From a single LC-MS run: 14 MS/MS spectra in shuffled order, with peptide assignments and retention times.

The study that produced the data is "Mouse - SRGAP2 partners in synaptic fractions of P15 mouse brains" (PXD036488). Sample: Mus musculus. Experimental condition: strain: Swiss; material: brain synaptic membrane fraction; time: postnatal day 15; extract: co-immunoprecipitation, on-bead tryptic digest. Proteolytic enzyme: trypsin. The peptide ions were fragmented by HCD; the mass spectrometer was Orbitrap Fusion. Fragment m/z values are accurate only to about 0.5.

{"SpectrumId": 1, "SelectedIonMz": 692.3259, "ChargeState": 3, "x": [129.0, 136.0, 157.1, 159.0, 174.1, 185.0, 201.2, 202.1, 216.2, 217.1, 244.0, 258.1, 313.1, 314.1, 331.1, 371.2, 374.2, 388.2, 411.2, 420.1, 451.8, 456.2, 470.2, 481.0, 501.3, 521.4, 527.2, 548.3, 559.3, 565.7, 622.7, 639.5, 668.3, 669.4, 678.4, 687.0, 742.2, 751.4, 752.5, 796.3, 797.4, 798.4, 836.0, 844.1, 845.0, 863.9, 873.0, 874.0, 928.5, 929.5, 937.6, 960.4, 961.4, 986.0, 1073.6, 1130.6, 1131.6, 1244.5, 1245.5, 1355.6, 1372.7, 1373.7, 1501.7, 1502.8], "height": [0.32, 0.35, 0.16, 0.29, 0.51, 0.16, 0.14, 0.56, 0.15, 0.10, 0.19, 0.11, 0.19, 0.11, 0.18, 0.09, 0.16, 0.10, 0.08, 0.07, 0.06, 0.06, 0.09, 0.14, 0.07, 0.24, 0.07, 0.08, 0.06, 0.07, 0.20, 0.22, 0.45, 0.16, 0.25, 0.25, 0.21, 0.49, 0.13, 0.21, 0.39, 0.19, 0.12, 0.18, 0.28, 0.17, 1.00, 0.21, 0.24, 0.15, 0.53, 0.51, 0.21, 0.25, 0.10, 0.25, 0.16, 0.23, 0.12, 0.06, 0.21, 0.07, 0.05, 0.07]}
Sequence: NSEGWEQNGLYEFFRAK (confidence 99%)
What each peak is: 129.0: y_1-H2O | 136.0: imm(Y) | 159.0: imm(W) | 174.1: a_2 | 185.0: b_2-NH3 | 201.2: y_2-NH3 | 202.1: b_2 | 313.1: b_3-H2O | 331.1: b_3 | 371.2: b_4-NH3 | 374.2: y_3 | 388.2: b_4 | 501.3: y_12+++ | 521.4: y_4 | 565.7: y_9++ | 622.7: y_10++ | 668.3: y_5 | 669.4: y_5 iso1 | 687.0: y_11++ | 751.4: y_12++ | 797.4: y_6 | 798.4: y_6 iso1 | 863.9: y_14-H2O++ | 873.0: y_14++ | 928.5: y_15-H2O++ | 937.6: y_15++ | 960.4: y_7 | 961.4: y_7 iso1 | 1073.6: y_8 | 1130.6: y_9 | 1131.6: y_9 iso1 | 1244.5: y_10 | 1245.5: y_10 iso1 | 1355.6: y_11-NH3 | 1372.7: y_11 | 1373.7: y_11 iso1 | 1501.7: y_12
Retention time: 69.7 min

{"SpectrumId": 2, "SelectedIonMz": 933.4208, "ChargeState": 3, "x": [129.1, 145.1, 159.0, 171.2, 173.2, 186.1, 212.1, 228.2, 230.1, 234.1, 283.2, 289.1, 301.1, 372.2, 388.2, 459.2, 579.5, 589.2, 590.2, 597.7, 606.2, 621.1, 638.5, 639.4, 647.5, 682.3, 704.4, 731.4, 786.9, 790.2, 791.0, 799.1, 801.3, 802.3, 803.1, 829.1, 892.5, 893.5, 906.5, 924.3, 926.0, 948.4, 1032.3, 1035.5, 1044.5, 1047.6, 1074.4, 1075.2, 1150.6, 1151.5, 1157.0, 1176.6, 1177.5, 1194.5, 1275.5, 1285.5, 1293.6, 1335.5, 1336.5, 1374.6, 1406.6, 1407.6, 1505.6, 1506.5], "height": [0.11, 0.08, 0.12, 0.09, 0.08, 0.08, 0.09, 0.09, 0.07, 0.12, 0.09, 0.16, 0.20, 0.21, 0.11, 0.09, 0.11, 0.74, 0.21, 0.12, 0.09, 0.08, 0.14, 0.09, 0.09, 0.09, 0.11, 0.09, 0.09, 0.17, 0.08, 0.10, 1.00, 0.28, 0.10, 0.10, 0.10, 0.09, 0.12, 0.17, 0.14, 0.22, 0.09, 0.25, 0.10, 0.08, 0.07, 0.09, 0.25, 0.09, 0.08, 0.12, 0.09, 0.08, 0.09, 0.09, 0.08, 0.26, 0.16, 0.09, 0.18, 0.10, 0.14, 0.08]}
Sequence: ASAAASGTTSSSNTVVAGQDSFPDPEESK (confidence 99%)
What each peak is: 129.1: y_1-H2O | 159.0: b_2 | 173.2: y_3-H2O++ | 212.1: b_3-H2O | 230.1: b_3 | 234.1: y_2 | 283.2: b_4-H2O | 301.1: b_4 | 372.2: b_5 | 459.2: b_6 | 589.2: y_5 | 590.2: y_5 iso1 | 597.7: b_14++ | 638.5: b_15-H2O++ | 647.5: b_15++ | 801.3: y_7 | 802.3: y_7 iso1 | 926.0: b_21++ | 948.4: y_8 | 1035.5: y_9 | 1150.6: y_10 | 1151.5: y_10 iso1 | 1194.5: b_14 | 1275.5: b_15-H2O | 1285.5: y_26++ | 1293.6: b_15 | 1335.5: y_12 | 1336.5: y_12 iso1 | 1374.6: b_16-H2O | 1406.6: y_13 | 1407.6: y_13 iso1 | 1505.6: y_14 | 1506.5: y_14 iso1
Retention time: 42.5 min

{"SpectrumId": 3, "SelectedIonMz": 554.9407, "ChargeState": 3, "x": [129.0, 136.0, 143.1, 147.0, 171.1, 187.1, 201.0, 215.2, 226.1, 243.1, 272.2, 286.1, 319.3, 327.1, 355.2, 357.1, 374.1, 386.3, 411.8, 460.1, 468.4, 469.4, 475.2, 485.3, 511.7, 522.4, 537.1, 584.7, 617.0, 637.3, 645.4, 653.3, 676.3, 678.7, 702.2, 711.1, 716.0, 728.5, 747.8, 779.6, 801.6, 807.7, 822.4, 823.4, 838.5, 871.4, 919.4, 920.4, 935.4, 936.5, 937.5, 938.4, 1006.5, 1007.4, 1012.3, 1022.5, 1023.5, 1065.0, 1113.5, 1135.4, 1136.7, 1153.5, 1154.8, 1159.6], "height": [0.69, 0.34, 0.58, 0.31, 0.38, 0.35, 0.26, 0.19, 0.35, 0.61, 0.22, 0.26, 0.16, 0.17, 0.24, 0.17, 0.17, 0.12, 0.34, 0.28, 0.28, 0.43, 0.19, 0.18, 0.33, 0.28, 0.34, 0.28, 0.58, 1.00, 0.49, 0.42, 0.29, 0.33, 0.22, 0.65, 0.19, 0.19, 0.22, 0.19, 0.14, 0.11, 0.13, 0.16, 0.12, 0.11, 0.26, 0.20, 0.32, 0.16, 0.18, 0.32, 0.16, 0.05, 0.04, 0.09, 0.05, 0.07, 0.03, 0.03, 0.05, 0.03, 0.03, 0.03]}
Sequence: NQMGPISPGKPM(+15.99)FSR (confidence 99%)
What each peak is: 215.2: a_2 | 243.1: b_2 | 327.1: y_5++ | 357.1: b_3-NH3 | 374.1: b_3 | 411.8: y_11+++ | 468.4: y_8++ | 511.7: y_9++ | 617.0: y_11++ | 645.4: y_12++ | 653.3: y_5 | 711.1: y_13++ | 728.5: b_7 | 838.5: y_7 | 935.4: y_8 | 936.5: y_8 iso1 | 1022.5: y_9 | 1023.5: y_9 iso1 | 1135.4: y_10
Retention time: 27.7 min

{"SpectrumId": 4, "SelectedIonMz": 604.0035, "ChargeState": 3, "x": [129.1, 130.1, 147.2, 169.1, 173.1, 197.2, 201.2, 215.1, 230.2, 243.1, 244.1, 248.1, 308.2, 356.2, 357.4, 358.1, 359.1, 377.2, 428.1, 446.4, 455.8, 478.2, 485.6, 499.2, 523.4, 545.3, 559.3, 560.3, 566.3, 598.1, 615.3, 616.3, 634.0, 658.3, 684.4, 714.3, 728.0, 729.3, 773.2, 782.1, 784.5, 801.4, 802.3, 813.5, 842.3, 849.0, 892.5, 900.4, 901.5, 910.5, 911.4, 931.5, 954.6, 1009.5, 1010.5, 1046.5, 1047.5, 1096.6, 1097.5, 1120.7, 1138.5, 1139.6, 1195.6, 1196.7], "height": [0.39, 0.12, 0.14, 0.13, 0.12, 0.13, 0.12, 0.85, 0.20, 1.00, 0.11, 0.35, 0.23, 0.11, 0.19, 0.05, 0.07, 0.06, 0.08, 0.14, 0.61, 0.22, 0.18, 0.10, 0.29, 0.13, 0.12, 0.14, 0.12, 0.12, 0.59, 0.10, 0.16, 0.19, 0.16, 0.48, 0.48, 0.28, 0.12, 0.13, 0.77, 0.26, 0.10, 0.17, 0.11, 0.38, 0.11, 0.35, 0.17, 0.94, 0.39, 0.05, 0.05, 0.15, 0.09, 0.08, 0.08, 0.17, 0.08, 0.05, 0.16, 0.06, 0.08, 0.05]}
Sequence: LEISTKEVPVVHTETK (confidence 99%)
What each peak is: 129.1: y_1-H2O | 147.2: y_1 | 215.1: a_2 | 243.1: b_2 | 248.1: y_2 | 308.2: y_5++ | 356.2: b_3 | 358.1: y_6++ | 359.1: y_3-H2O | 377.2: y_3 | 455.8: y_8++ | 478.2: y_4 | 485.6: y_13+++ | 499.2: b_9++ | 523.4: y_14+++ | 566.3: y_15+++ | 615.3: y_5 | 616.3: y_5 iso1 | 634.0: y_11++ | 658.3: b_12-NH3++ or b_12-H2O++ | 684.4: y_12++ | 714.3: y_6 | 728.0: y_13++ | 782.1: b_14++ | 784.5: y_14++ | 801.4: b_7 | 802.3: b_7 iso1 | 813.5: y_7 | 849.0: y_15++ | 892.5: y_8-H2O | 900.4: b_8 | 901.5: b_8 iso1 | 910.5: y_8 | 911.4: y_8 iso1 | 1009.5: y_9 | 1010.5: y_9 iso1 | 1096.6: b_10 | 1097.5: b_10 iso1 | 1120.7: y_10-H2O | 1138.5: y_10 | 1139.6: y_10 iso1 | 1195.6: b_11 | 1196.7: b_11 iso1
Retention time: 27.9 min

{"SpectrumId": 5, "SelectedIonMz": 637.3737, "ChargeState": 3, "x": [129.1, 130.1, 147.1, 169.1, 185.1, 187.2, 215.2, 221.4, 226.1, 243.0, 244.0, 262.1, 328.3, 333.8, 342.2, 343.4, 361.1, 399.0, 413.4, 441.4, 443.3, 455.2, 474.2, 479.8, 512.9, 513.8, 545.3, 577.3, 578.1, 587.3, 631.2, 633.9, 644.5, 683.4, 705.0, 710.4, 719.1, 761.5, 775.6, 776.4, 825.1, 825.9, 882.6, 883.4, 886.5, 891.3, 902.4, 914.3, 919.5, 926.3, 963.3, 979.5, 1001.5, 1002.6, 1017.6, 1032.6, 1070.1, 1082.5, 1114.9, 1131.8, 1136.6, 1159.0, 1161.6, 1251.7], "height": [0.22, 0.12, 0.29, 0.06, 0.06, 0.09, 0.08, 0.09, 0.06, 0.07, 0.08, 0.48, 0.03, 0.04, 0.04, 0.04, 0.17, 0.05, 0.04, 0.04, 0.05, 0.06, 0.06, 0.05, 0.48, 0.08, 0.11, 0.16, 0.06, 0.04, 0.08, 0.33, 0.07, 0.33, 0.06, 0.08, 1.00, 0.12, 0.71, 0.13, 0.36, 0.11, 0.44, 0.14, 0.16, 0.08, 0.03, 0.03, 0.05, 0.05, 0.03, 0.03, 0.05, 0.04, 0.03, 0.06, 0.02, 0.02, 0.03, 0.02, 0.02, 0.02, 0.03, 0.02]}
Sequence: RREQLLLDELVALVDK (confidence 99%)
What each peak is: 129.1: a_1 or y_1-H2O | 147.1: y_1 | 221.4: b_3++ | 244.0: y_2-H2O | 262.1: y_2 | 361.1: y_3 | 455.2: b_7++ | 474.2: y_4 | 512.9: b_8++ | 545.3: y_5 | 577.3: b_9++ | 633.9: b_10++ | 683.4: b_5 or b_11++ | 719.1: b_12++ | 775.6: b_13++ | 825.1: b_14++ | 882.6: b_15++ | 886.5: y_8 | 1001.5: y_9 | 1002.6: y_9 iso1 | 1136.6: b_9-NH3
Retention time: 87.0 min

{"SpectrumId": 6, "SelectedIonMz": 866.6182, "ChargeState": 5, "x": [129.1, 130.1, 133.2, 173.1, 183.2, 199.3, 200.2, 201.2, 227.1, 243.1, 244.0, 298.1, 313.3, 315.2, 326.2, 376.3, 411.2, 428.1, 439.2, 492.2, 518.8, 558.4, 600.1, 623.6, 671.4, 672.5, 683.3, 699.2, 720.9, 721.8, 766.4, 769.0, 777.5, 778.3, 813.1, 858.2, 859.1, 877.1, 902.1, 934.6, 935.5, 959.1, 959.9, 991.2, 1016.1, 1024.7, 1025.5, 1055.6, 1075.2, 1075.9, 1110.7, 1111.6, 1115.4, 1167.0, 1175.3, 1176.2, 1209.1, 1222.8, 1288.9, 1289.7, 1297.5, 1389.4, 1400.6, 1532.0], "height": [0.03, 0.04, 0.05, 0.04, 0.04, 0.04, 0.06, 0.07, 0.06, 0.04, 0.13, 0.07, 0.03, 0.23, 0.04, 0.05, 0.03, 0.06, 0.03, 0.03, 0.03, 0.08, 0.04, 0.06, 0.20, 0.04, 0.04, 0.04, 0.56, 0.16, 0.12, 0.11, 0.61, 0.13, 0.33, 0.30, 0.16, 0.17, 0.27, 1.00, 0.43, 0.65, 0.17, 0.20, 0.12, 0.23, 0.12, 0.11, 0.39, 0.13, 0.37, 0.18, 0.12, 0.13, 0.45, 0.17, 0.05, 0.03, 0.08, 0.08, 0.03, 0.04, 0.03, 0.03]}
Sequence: SFNNHRPM(+15.99)DPEVIAQDIEATMNSALNELQELERQSSAK (confidence 99%)
What each peak is: 129.1: y_1-H2O | 130.1: y_1-NH3 | 200.2: y_2-H2O | 201.2: y_2-NH3 | 558.4: b_9++ | 600.1: b_5 | 671.4: b_11++ | 720.9: b_12++ | 766.4: y_13++ | 777.5: b_13++ | 813.1: b_14++ | 877.1: b_15++ | 902.1: y_16++ | 934.6: b_16++ | 959.1: y_17++ | 991.2: b_17++ or y_27-H2O+++ | 1024.7: y_18++ | 1055.6: b_18++ | 1075.2: y_19++ | 1110.7: y_20++ | 1115.4: b_9 | 1175.3: y_21++ | 1222.8: y_22-H2O++ | 1400.6: y_12-NH3 | 1532.0: y_13
Retention time: 115.3 min

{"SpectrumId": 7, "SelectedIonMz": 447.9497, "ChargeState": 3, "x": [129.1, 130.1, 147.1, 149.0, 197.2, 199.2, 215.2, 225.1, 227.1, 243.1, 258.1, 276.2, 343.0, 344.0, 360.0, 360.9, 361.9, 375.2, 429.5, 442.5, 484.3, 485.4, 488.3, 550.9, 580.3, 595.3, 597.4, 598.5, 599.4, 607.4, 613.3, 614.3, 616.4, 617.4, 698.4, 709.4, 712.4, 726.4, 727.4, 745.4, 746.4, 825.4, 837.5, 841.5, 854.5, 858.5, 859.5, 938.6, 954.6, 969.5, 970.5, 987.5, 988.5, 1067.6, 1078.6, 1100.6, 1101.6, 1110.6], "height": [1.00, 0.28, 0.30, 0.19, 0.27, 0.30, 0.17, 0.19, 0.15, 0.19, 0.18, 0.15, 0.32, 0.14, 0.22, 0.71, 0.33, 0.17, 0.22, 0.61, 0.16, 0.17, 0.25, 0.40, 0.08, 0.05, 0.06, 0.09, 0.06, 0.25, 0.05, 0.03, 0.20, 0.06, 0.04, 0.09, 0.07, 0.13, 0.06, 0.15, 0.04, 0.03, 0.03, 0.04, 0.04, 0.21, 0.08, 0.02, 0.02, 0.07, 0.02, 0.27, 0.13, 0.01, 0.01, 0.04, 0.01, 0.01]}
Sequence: KIIELEKLVEK (confidence 99%)
What each peak is: 129.1: y_1-H2O | 147.1: y_1 | 225.1: b_2-NH3 | 258.1: y_2-H2O | 276.2: y_2 | 375.2: y_3 | 484.3: b_4 or b_8++ | 485.4: y_8-H2O++ | 488.3: y_4 | 550.9: y_9++ | 580.3: b_5-NH3 | 597.4: b_5 | 598.5: b_10++ or y_10-H2O++ | 607.4: y_10++ | 616.4: y_5 | 617.4: y_5 iso1 | 709.4: b_6-NH3 | 726.4: b_6 | 745.4: y_6 | 746.4: y_6 iso1 | 837.5: b_7-NH3 | 841.5: y_7-NH3 | 854.5: b_7 | 858.5: y_7 | 859.5: y_7 iso1 | 969.5: y_8-H2O | 970.5: y_8-H2O iso1 | 987.5: y_8 | 988.5: y_8 iso1 | 1100.6: y_9 | 1101.6: y_9 iso1
Retention time: 34.0 min

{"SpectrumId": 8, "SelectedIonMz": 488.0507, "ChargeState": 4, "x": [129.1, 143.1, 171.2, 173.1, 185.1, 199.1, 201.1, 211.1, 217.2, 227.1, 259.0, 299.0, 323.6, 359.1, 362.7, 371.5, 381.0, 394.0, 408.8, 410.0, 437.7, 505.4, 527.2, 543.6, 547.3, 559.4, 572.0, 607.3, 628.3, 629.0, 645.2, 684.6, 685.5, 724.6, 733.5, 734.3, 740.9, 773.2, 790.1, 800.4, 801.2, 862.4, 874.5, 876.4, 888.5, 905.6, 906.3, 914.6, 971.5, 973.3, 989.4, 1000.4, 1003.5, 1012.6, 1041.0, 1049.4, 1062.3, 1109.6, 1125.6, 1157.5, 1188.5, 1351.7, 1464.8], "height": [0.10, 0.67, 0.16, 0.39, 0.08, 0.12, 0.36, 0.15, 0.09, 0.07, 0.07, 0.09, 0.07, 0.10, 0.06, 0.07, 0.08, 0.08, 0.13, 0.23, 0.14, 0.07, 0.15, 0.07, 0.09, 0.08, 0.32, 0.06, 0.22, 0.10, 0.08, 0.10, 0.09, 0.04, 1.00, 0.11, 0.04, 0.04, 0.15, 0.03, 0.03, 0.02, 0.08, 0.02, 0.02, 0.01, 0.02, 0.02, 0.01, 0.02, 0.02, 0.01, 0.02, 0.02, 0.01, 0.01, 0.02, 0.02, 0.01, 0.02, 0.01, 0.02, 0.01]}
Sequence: AVSILPLLGHGVPRLPPGR (confidence 99%)
What each peak is: 143.1: a_2 | 171.2: b_2 | 362.7: y_10+++ | 527.2: y_15+++ | 543.6: y_10++ | 572.0: y_11++ | 628.3: b_13++ or y_12++ | 684.6: y_13++ | 724.6: y_14-H2O++ | 733.5: y_14++ | 790.1: y_15++ | 874.5: y_8-NH3
Retention time: 67.2 min

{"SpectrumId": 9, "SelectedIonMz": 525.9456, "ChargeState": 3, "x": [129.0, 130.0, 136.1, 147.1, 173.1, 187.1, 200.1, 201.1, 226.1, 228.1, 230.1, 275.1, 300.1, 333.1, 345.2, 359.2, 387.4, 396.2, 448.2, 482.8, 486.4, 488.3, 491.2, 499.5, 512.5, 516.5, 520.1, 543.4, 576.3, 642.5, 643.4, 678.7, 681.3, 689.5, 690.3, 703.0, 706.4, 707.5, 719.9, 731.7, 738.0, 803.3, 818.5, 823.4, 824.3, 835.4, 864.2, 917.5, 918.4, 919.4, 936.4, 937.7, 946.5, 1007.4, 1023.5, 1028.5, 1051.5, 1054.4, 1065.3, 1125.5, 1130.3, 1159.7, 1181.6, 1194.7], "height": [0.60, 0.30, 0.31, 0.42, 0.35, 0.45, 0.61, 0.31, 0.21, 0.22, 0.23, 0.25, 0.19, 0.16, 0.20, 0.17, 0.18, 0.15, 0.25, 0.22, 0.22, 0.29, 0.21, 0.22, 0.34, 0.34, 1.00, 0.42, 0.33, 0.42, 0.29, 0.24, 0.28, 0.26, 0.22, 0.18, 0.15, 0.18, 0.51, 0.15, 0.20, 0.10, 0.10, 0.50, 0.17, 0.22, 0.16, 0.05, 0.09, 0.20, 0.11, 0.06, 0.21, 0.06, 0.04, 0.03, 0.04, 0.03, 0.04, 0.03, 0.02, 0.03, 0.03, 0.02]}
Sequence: KSELSLDLDSDVVR (confidence 98%)
What each peak is: 173.1: b_3++ | 187.1: y_3++ | 345.2: b_3 | 387.4: b_7++ | 488.3: y_4 | 516.5: y_9++ | 520.1: parent-H2O+++ | 681.3: y_12++ | 803.3: y_7 | 918.4: y_8
Retention time: 27.8 min

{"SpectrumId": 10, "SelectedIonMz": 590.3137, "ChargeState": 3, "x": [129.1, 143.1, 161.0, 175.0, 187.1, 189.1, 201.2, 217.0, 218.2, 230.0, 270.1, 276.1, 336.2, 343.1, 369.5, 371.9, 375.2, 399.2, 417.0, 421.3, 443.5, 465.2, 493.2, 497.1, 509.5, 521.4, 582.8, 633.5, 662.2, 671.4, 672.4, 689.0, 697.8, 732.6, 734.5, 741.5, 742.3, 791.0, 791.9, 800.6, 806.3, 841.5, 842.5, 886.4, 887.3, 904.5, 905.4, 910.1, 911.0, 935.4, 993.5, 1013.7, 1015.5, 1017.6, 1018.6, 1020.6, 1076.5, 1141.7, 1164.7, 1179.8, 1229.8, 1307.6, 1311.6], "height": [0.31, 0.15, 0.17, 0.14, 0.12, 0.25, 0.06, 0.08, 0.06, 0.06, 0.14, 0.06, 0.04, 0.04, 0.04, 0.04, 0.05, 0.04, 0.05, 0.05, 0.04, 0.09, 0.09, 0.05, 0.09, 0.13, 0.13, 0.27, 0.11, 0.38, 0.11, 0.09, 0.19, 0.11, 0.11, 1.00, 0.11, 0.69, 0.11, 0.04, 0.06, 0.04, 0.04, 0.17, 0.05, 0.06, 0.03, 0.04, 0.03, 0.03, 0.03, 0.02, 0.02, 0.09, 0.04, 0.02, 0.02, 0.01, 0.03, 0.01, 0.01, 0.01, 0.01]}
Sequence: STVSETFMSKPSIAKR (confidence 99%)
What each peak is: 161.0: a_2 | 175.0: y_1 | 189.1: b_2 | 270.1: b_3-H2O | 336.2: y_6++ | 375.2: b_4 | 509.5: y_9++ | 582.8: y_10++ | 633.5: y_11++ | 671.4: y_6 | 672.4: y_6 iso1 | 689.0: y_12-H2O++ | 697.8: y_12++ | 732.6: y_13-H2O++ | 741.5: y_13++ | 791.0: y_14++ | 841.5: y_15++ | 886.4: y_8 | 887.3: y_8 iso1 | 1017.6: y_9 | 1018.6: y_9 iso1 | 1164.7: y_10
Retention time: 20.3 min

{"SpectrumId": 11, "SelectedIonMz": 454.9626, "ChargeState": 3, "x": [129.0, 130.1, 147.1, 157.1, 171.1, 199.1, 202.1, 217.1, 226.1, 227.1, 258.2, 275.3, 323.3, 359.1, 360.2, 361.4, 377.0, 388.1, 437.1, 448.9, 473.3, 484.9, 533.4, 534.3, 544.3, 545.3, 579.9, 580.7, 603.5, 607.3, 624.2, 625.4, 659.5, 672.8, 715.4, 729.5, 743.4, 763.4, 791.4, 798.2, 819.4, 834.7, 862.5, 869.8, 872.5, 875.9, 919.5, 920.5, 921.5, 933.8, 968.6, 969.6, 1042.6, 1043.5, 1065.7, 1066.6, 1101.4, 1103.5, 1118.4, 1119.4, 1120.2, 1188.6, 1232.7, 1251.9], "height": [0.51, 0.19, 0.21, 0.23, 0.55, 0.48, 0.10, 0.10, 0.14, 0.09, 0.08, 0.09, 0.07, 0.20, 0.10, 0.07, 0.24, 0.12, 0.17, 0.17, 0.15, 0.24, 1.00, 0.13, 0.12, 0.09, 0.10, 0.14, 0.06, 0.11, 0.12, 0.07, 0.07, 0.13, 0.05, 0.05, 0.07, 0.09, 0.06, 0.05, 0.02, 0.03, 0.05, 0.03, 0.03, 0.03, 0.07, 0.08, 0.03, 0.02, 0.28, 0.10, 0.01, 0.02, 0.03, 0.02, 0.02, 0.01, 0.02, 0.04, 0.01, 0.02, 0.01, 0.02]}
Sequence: VVVPPKELILAGK (confidence 99%)
What each peak is: 129.0: y_1-H2O | 147.1: y_1 | 171.1: a_2 | 199.1: b_2 | 258.2: y_3-NH3 | 275.3: y_3 | 388.1: y_4 | 484.9: y_9++ | 533.4: y_10++ | 580.7: b_11++ | 743.4: y_7 | 862.5: b_8 | 968.6: y_9 | 969.6: y_9 iso1 | 1065.7: y_10 | 1066.6: y_10 iso1
Retention time: 43.5 min

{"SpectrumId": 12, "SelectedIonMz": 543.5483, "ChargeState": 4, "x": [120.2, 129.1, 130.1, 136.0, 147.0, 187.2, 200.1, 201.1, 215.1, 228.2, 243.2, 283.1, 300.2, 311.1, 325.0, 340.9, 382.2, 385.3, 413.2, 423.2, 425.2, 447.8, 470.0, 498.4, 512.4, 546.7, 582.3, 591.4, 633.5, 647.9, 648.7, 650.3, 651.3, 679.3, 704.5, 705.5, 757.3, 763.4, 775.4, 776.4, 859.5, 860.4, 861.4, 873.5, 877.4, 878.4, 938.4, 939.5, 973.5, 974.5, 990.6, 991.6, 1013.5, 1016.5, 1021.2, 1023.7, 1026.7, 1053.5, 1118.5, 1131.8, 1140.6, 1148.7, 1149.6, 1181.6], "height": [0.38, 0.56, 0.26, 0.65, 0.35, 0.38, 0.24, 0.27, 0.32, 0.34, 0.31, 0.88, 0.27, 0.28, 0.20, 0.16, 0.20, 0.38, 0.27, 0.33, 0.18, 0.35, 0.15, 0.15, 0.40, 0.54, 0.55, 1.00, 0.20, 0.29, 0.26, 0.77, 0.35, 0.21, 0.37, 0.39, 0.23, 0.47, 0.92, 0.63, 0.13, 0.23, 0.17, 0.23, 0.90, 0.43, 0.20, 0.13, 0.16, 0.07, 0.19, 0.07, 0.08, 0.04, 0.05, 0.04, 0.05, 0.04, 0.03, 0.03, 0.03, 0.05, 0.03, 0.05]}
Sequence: KKPAPATEAESALNLNLFEK (confidence 99%)
What each peak is: 120.2: imm(F) | 129.1: y_1-H2O or b_2++ | 147.0: y_1 | 382.2: y_6++ | 423.2: y_3 | 425.2: b_4 | 447.8: b_9++ | 512.4: b_10++ | 582.3: b_12-H2O++ | 591.4: b_12++ | 647.9: b_13++ | 650.3: y_5 | 651.3: y_5 iso1 | 763.4: y_6 | 859.5: y_7-H2O | 860.4: y_7-NH3 | 877.4: y_7 | 878.4: y_7 iso1 | 973.5: y_8-NH3 | 974.5: y_8-NH3 iso1 | 990.6: y_8 | 991.6: y_8 iso1 | 1023.7: b_10 | 1148.7: y_10 | 1149.6: y_10 iso1 | 1181.6: b_12
Retention time: 49.5 min

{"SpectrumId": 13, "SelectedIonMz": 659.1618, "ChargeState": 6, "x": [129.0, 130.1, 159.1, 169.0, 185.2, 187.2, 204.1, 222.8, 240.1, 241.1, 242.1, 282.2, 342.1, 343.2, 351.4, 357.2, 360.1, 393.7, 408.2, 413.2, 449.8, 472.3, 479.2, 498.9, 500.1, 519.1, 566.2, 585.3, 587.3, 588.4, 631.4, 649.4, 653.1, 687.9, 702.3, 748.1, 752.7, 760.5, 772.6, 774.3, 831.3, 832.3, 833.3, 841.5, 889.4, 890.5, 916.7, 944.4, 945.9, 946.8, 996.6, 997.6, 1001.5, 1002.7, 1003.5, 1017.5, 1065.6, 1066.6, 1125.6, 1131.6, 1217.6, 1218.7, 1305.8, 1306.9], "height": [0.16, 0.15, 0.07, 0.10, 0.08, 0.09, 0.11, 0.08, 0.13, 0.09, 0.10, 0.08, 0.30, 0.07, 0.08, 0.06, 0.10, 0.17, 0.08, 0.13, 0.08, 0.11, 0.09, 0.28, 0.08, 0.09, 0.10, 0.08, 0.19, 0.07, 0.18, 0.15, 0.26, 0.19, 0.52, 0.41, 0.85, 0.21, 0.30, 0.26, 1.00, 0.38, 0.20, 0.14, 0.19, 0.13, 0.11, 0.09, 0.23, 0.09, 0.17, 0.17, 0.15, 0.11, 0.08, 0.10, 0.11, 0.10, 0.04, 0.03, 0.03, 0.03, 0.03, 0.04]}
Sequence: SRDLDDELGNSNLSRPQYHSHFQKEPLHLQGFGK (confidence 99%)
What each peak is: 129.0: y_1-H2O | 187.2: y_2-NH3 | 204.1: y_2 | 342.1: b_3-NH3 | 393.7: y_7++ | 408.2: y_4 | 472.3: b_4 | 498.9: y_9++ | 587.3: b_5 | 588.4: b_5 iso1 | 631.4: y_6-H2O | 649.4: y_6 | 687.9: b_18+++ | 702.3: b_6 | 831.3: b_7 | 832.3: b_7 iso1 | 944.4: b_8 | 945.9: y_24+++ or y_16++ | 996.6: y_9 | 1001.5: b_9 | 1002.7: b_9 iso1 | 1125.6: y_10 | 1217.6: y_20++
Retention time: 37.5 min

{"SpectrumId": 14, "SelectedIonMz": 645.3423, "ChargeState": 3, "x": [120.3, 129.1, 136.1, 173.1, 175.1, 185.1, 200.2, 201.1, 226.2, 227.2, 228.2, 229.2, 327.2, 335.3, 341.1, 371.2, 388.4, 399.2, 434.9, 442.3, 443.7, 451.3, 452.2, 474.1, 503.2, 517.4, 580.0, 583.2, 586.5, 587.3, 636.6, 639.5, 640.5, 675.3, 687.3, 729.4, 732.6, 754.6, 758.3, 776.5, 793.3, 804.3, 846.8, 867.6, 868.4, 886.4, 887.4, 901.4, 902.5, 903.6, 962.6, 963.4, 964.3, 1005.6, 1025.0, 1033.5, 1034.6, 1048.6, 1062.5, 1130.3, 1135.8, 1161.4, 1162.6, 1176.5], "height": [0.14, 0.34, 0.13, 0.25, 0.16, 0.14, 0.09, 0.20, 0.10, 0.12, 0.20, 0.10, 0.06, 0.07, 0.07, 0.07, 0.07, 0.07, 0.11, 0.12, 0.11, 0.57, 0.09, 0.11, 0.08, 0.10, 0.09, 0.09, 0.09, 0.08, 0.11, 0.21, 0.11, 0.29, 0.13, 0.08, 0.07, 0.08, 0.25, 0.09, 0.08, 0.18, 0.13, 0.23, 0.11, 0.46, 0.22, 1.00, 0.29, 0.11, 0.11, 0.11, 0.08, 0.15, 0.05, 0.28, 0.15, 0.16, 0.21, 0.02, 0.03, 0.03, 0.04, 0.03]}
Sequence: KTENAVSRM(+15.99)QSVIELGR (confidence 90%)
What each peak is: 173.1: y_3++ | 175.1: y_1 | 327.2: y_3-H2O | 341.1: b_3-H2O | 434.9: b_8-H2O++ | 442.3: y_8-H2O++ | 443.7: b_8++ | 451.3: y_8++ | 474.1: y_4 | 517.4: b_9++ | 587.3: y_5 | 639.5: parent-H2O+++ | 886.4: b_8 | 887.4: b_8 iso1 | 901.4: y_8 | 902.5: y_8 iso1 | 1033.5: b_9 | 1034.6: b_9 iso1 | 1048.6: y_9 | 1161.4: b_10
Retention time: 26.6 min